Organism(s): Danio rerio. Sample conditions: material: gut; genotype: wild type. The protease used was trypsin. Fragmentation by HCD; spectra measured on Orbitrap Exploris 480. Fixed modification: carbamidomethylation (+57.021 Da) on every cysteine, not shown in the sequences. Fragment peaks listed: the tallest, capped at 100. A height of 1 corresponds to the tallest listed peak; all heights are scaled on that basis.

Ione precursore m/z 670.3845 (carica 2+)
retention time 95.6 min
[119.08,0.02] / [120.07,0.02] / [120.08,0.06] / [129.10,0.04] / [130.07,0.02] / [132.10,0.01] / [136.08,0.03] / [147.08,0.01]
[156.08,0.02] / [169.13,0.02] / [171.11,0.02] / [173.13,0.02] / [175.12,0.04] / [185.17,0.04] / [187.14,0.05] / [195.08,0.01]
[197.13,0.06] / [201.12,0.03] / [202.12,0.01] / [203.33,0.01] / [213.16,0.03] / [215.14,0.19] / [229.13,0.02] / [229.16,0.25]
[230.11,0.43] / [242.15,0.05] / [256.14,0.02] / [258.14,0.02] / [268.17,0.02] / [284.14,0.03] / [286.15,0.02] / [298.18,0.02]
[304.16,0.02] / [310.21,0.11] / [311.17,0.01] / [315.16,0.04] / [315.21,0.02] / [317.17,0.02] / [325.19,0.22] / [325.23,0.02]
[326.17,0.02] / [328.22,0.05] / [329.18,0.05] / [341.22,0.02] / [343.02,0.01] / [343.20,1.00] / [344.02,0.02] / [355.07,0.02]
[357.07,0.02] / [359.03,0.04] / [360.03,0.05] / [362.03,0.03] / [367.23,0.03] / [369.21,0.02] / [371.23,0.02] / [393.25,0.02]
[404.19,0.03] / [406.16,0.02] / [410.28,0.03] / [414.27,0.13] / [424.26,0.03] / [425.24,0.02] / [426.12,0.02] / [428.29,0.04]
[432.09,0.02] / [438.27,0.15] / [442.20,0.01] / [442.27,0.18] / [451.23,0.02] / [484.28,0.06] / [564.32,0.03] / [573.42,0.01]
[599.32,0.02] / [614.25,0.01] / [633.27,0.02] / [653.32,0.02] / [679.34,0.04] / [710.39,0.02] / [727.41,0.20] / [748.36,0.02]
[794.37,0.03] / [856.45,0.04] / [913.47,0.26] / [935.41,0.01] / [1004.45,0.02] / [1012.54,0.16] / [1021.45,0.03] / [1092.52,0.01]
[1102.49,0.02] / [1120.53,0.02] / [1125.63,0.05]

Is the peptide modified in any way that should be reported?
No, none to report.

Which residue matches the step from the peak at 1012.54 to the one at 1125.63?
For a gap of 113.09, the match is leucine or isoleucine (L/I), with residue mass 113.08.

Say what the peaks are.
175.12 [y1 +R]; 404.19 [y4 +GGD]; 727.41 [y7 +PII]; 856.45 [y8 +E]; 913.47 [y9 +G]; 1012.54 [y10 +V]; 1125.63 [y11 +I]; 215.14 [b2 +IT]; 328.22 [b3 +I]; 710.39 [y7-NH3]; 197.13 [b2-H2O]; 310.21 [b3-H2O]; 187.14 [a2]; 371.23 [internal-TIVG]; 438.27 [internal-PIIGG]

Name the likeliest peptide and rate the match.
ITIVGEPIIGGDR (prob. 0.99)

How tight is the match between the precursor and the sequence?
Compared with the calculated m/z (670.3826), the error amounts to +2.8 ppm.

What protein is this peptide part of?
Galectin (lgals3a, A0AB13A476), residues 253 to 265.

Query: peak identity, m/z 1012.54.
At m/z 1012.54: y10, corresponding to the last 10 residues (VGEPIIGGDR), charge 1+.

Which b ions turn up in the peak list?
b2 and b3.